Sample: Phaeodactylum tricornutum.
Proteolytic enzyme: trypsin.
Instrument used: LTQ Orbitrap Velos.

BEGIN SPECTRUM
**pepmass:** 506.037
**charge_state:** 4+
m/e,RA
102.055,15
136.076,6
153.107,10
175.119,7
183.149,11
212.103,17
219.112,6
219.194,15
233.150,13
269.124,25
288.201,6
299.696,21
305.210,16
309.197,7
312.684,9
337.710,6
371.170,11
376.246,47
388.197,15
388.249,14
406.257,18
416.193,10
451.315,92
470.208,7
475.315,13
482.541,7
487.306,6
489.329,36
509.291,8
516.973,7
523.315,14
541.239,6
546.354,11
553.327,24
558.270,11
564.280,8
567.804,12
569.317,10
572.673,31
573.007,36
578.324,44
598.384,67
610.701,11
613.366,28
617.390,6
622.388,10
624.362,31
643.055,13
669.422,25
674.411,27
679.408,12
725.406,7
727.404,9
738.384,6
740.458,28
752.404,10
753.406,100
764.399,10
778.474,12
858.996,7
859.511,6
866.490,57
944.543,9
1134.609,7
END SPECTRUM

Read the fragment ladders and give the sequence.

A precursor at m/z 506.037 with charge 4+ means a neutral mass of 2020.119 Da.

y fragments, read from the C-terminus, starting with one water and one proton (19.018):
y1 451.315: +432.297 = K(+304.21)
y2 598.384: +147.069 = F
y3 669.422: +71.038 = A
y4 740.458: +71.036 = A
y6 944.543: +204.085 = a gap that fits F + G (order open)
The gap from the last y ion to the whole peptide (MH+) is 1076.58, which corresponds to an unassigned stretch

b series (read from the N-terminus; start 1.007, a proton):
b1 406.257: +405.250 = T with the terminal +304.21
b2 553.327: +147.070 = F
b3 624.362: +71.035 = A
b4 753.406: +129.044 = E
b5 866.490: +113.084 = L/I
b ion 1134.609: +268.119 = a gap that fits H + M (order open)

b 866.490 plus y 944.543 differs from the neutral mass plus two protons by 211.10 = a gap that fits N + P (order open)
b 1134.609 plus y 944.543 differs from the neutral mass plus two protons by 57.02 = G
b 1134.609 plus y 740.458 differs from the neutral mass plus two protons by 147.07 = F

Sequence with mass gaps: (+304.21)-TFAEL<gap 211.10>GFAAFK(+304.21). Leu and Ile weigh the same, so both are written L.

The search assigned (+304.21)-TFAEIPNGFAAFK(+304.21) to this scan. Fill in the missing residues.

211.10: PN, 211.096 by calculation
Its calculated mass is 2020.124 Da, and the precursor gives 2020.119.

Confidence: 99%
Ion assignments: 753.406 b4, 451.315 y1, 598.384 y2, 866.490 b5, 578.324 y8^2, 624.362 b3, 740.458 y4, 269.124 int. PNG, 669.422 y3, 553.327 b2, 299.696 y2^2, 406.257 b1, 212.103 int. PN, 305.210 whole tag, 102.055 imm(E), 416.193 int. PNGF, 944.543 y6, 1134.609 b8, 725.406 a4, 219.112 int. FA